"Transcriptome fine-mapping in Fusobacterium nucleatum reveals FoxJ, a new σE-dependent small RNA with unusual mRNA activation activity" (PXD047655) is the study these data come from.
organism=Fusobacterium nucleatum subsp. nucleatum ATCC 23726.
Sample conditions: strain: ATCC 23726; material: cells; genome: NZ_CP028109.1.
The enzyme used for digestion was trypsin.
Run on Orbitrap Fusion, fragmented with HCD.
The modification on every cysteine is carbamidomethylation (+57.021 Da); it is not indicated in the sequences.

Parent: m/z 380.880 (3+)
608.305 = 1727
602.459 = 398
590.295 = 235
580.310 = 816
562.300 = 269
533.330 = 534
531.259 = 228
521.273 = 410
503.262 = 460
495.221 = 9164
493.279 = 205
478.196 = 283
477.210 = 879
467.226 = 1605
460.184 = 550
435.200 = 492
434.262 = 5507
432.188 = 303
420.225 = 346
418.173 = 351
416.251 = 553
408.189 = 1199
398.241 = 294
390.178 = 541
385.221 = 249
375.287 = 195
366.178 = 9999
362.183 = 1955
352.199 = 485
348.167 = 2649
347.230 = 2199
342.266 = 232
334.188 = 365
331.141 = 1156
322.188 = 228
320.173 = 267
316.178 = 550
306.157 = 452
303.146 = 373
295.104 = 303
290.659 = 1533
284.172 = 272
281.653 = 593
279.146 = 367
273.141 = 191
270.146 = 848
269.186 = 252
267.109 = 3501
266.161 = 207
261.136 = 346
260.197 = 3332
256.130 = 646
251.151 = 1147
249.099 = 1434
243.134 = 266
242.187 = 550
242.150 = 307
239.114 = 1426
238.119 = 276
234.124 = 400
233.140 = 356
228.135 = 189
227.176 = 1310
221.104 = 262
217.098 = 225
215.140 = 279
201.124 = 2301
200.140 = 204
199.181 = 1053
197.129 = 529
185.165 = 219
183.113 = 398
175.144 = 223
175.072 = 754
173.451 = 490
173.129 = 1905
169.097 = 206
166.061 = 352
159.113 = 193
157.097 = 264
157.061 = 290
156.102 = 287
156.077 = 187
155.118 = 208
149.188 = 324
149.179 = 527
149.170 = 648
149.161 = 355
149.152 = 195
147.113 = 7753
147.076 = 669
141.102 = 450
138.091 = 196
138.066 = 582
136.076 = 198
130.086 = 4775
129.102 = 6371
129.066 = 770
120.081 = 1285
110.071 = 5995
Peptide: DLHELVSSIK 99%
PTMs: none | Theoretical neutral mass: 1139.6186 Da | Explained intensity: 69% | Backbone bonds with an ion: 7 of 9 | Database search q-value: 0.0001 | Organism: Fusobacterium nucleatum
Peak assignments:
110.071  immonium H
129.102  y1-H2O
130.086  y1-NH3
147.076  internal SS-CO
147.113  y1
157.061  internal SS-H2O
175.072  internal SS
201.124  a2
215.140  internal EL-CO
239.114  internal HE-CO
242.187  y2-H2O
243.134  internal EL
249.099  internal HE-H2O
251.151  internal LH
260.197  y2
267.109  internal HE
347.230  y3
348.167  b3-H2O
366.178  b3
416.251  y4-H2O
434.262  y4
467.226  a4
477.210  b4-H2O
493.279  internal LHEL
495.221  b4
533.330  y5
580.310  a5
590.295  b5-H2O
608.305  b5